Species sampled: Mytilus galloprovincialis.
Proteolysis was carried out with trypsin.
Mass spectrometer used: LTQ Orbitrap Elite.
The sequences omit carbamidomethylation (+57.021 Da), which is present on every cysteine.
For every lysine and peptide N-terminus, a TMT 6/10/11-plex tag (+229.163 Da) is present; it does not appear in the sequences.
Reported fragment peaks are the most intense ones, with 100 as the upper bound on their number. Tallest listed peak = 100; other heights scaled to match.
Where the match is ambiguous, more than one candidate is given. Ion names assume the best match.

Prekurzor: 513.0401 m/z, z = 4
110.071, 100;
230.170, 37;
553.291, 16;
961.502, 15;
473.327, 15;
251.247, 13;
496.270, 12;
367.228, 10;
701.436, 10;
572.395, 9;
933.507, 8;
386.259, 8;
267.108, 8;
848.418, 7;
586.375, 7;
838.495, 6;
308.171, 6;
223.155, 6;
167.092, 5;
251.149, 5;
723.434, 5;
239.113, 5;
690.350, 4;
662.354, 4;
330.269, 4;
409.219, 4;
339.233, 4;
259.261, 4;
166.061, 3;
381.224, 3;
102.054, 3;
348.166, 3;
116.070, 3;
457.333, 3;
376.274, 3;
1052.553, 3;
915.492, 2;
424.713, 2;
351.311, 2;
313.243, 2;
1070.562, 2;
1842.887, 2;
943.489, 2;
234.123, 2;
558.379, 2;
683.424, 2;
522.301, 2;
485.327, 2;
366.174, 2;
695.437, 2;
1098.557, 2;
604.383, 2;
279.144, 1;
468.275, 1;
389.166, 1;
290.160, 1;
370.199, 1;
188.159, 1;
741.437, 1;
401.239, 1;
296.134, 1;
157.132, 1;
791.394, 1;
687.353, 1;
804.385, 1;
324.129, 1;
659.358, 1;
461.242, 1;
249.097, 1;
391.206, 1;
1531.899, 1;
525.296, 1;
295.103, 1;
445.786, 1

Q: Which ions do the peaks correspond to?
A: 116.07 is y1 +P, 473.33 is y2 +K, 572.40 is y3 +V, 701.44 is y4 +E, 838.50 is y5 +H, 367.23 is b1 +H, 496.27 is b2 +E, 553.29 is b3 +G, 690.35 is b4 +H, 791.39 is b5 +T, 848.42 is b6 +G, 424.71 is b6(2+), 961.50 is b7 +L, 1098.56 is b8 +H, 683.42 is y4-H2O, 943.49 is b7-H2O, 339.23 is a1, 468.28 is a2, 525.30 is a3, 662.35 is a4, 933.51 is a7, 1070.56 is a8, 223.16 is LH-CO internal, 239.11 is HT internal, 249.10 is HE-H2O internal, 251.15 is LH internal, 267.11 is HE internal, 296.13 is GHT internal, 308.17 is GLH internal, 324.13 is EGH internal, 348.17 is HEV-H2O internal, 366.17 is HEV internal, 409.22 is HTGL internal, 457.33 is VK internal, 586.38 is EVK internal, 723.43 is HEVK internal, 102.05 is E immonium, 110.07 is H immonium, 230.17 is tag ion

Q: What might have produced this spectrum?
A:
1. HEGHTGLHIHEVKP (confident, 99%)

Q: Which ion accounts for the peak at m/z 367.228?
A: The m/z 367.228 peak is b1, meaning the first residue (H), charge 1+.

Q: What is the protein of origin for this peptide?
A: Superoxide dismutase, Cu-Zn family (MGAL_10B006249, A0A8B6H5V4), residues 328 to 341 (shared; other genes: 1).